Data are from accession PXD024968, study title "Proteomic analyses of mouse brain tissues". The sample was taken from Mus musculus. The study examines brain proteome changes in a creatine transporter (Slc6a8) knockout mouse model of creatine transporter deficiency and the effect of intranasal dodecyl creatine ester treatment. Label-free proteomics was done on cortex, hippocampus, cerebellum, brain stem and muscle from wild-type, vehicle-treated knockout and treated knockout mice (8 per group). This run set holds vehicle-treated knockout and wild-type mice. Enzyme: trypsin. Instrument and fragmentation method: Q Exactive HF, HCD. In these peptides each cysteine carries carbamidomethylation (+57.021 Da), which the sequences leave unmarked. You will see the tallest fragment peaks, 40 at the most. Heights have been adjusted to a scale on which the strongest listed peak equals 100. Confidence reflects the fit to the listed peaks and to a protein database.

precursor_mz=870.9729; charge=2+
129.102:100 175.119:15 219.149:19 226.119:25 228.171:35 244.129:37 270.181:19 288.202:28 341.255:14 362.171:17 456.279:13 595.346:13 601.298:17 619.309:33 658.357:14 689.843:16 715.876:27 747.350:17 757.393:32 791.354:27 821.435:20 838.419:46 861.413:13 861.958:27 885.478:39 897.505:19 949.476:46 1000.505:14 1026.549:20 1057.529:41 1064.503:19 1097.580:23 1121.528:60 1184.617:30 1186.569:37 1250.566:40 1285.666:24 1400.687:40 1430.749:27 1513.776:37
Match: VKIDTSAESSKFSLTK (0.99)
Modified residues: none; Molecular formula: C76H129N19O27; Cleavages seen: 9 of 15; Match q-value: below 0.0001; Taxon: Mus musculus; Precursor neutral mass: 1739.931 Da; Order not fixed by the main ion series: S9-K11, F12-K16
Ion assignments: 595.346 [y5]; 897.505 [y8]; 1026.549 [y9]; 1097.580 [y10]; 1184.617 [y11]; 1285.666 [y12]; 1400.687 [y13]; 1513.776 [y14]; 757.393 [y14^2]; 821.435 [y15^2]; 228.171 [b2]; 341.255 [b3]; 456.279 [b4]; 129.102 [y1-H2O]